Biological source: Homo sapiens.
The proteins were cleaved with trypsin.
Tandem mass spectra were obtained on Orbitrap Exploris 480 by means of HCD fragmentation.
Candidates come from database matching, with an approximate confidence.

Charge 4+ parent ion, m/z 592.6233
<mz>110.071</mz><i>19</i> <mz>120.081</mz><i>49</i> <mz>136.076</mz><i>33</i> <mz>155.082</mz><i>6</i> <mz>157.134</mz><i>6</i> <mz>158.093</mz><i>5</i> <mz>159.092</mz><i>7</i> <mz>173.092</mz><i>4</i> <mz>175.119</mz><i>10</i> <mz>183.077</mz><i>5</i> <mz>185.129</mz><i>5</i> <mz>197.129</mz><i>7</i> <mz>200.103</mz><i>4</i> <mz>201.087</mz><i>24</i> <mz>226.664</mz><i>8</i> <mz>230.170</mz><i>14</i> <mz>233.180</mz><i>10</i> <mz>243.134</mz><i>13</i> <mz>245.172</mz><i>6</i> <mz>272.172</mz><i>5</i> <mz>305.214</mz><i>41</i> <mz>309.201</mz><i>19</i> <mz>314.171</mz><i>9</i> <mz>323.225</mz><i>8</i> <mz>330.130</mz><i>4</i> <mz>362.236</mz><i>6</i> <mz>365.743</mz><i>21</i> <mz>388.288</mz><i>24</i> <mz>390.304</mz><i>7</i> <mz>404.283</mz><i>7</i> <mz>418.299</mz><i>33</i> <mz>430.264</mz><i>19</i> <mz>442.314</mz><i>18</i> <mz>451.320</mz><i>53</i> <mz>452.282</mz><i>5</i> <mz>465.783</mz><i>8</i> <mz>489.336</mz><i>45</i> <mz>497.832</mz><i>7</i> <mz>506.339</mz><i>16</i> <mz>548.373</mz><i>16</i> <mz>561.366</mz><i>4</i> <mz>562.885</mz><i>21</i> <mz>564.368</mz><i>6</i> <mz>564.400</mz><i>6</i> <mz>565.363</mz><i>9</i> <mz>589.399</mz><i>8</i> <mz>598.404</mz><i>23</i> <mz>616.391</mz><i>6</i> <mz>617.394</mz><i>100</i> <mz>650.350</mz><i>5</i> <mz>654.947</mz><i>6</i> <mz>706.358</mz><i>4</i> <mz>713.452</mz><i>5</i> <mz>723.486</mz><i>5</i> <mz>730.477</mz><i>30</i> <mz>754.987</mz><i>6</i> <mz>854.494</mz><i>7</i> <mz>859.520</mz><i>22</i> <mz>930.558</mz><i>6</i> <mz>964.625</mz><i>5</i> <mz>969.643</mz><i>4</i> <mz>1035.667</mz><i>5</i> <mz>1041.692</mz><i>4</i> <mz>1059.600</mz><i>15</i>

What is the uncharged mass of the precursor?
The neutral mass is 2366.464 Da, from (m/z − 1.00728) × 4.

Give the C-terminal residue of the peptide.
Lysine [K].

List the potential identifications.
[TMTpro]-IAQLEAELALQK[TMTpro]K[TMTpro] (99%)

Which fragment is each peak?
451.320 is y1 | 442.314 is y2++ | 506.339 is y3++ | 562.885 is y4++ | 598.404 is y5++ | 654.947 is y6++ | 754.987 is y8++ | 418.299 is b1 | 489.336 is b2 | 617.394 is b3 | 730.477 is b4 | 859.520 is b5 | 930.558 is b6 | 1059.600 is b7 | 497.832 is y3-NH3++ | 713.452 is b4-NH3 | 390.304 is a1 | 589.399 is a3 | 157.134 is int. LA-CO | 173.092 is int. EA-CO | 183.077 is int. EA-H2O | 185.129 is int. LA | 200.103 is int. AQ | 201.087 is int. EA | 243.134 is int. LE | 314.171 is int. LEA | 330.130 is int. EAE | 561.366 is int. QK[TMTpro] | 305.214 is intact tag

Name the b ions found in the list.
b1, b2, b3, b4, b5, b6 and b7.